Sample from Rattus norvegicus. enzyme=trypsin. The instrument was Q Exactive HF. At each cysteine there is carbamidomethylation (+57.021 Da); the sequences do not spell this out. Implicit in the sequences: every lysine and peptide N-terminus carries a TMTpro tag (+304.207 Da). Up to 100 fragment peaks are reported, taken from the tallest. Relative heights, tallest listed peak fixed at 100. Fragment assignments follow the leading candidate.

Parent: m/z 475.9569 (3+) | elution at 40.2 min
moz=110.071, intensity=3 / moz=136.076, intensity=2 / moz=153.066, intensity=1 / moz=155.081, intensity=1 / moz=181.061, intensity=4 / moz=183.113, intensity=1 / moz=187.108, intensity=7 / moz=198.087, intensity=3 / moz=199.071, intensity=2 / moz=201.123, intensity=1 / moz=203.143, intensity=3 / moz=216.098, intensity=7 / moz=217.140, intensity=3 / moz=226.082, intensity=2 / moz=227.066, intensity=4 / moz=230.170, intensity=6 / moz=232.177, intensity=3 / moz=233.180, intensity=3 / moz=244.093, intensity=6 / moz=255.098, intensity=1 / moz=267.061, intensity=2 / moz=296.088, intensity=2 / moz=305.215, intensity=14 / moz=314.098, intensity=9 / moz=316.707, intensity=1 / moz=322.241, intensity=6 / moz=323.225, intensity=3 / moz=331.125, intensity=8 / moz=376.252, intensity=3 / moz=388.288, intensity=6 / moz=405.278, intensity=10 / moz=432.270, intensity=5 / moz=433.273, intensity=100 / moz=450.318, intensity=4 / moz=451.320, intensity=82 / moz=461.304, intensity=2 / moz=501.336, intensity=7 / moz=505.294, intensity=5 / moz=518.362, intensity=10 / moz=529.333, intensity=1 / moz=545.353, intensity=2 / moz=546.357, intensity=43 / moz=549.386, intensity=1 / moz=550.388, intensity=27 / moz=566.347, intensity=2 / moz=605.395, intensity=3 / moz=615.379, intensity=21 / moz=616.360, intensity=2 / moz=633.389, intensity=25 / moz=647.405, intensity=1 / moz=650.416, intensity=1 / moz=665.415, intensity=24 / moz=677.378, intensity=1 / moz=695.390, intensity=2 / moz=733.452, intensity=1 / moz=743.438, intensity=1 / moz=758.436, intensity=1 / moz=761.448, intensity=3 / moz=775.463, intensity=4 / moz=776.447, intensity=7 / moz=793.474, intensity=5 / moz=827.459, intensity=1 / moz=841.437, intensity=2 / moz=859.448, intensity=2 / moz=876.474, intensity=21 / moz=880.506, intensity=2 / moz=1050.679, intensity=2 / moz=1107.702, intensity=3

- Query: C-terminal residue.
  It is lysine (K).

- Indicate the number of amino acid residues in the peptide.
  Residue count: 7.

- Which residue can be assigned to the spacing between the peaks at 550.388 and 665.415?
  Difference 115.027, in line with aspartate (D) (residue mass 115.027).

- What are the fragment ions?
  451.320 y1, 550.388 y2, 665.415 y3, 793.474 y4, 880.506 y5, 433.273 b1, 546.357 b2, 633.389 b3, 761.448 b4, 876.474 b5, 647.405 y3-18, 775.463 y4-18, 776.447 y4-17, 529.333 b2-17, 615.379 b3-18, 616.360 b3-17, 743.438 b4-18, 859.448 b5-17, 405.278 a1, 518.362 a2, 605.395 a3, 733.452 a4, 183.113 internal-IS-18, 198.087 internal-SQ-18, 201.123 internal-IS, 216.098 internal-SQ, 244.093 internal-QD, 331.125 internal-SQD, 305.215 tag ion

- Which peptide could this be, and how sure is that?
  {"QISQDVK": "99%"}

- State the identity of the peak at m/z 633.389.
  For m/z 633.389, the assignment is b3: the first 3 residues (QIS), charge 1+.

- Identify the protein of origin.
  AMP deaminase 2 (Ampd2, Q02356), residues 111 to 117.

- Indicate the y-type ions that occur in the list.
  y1, y2, y3, y4 and y5.